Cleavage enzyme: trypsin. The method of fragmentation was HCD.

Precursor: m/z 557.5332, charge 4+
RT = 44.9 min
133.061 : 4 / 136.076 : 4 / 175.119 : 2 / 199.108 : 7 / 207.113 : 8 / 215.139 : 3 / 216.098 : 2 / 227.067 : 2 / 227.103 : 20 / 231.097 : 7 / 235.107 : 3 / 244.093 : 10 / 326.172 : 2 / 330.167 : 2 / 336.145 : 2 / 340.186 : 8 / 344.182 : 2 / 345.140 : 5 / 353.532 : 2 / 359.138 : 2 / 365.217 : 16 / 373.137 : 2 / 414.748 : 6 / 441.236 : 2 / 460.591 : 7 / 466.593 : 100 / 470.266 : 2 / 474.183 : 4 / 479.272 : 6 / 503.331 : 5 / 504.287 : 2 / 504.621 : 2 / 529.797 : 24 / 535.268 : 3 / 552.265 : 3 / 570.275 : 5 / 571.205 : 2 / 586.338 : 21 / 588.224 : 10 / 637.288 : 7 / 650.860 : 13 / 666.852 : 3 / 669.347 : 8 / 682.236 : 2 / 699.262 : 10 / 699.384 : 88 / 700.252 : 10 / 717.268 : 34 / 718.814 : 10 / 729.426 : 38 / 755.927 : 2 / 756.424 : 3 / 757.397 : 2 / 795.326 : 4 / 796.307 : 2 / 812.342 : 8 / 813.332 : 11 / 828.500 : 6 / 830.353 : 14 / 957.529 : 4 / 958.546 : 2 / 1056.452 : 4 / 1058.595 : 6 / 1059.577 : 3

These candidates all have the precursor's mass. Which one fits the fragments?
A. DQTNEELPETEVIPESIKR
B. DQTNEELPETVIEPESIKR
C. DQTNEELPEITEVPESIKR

(C)
Matched b and y ions by option: 16 for A, 16 for B and 23 for C.

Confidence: near certain
Ions assigned: 175.119 (y1), 199.108 (PE-28 internal), 215.139 (IT internal), 216.098 (a2), 227.067 (b2-17), 227.103 (PE internal), 231.097 (TE internal), 244.093 (b2), 326.172 (EVP internal), 330.167 (TEV internal), 340.186 (ELP internal), 344.182 (EIT internal), 345.140 (b3), 353.532 (y9^3+), 365.217 (y6^2+), 373.137 (NEE internal), 414.748 (y7^2+), 441.236 (PEIT internal), 466.593 (y12^3+), 470.266 (y8-18^2+), 474.183 (TNEE internal), 479.272 (y8^2+), 503.331 (y4), 504.287 (y13^3+), 504.621 (y13^3+ 13C), 529.797 (y9^2+), 570.275 (PEITE internal), 571.205 (b5-17), 586.338 (y10^2+), 588.224 (b5), 650.860 (y11^2+), 669.347 (PEITEV internal), 699.262 (b6-18), 699.384 (y12^2+), 717.268 (b6), 729.426 (y6), 755.927 (y13^2+), 812.342 (b7-18), 813.332 (b7-17), 828.500 (y7), 830.353 (b7), 957.529 (y8), 1056.452 (b9), 1058.595 (y9)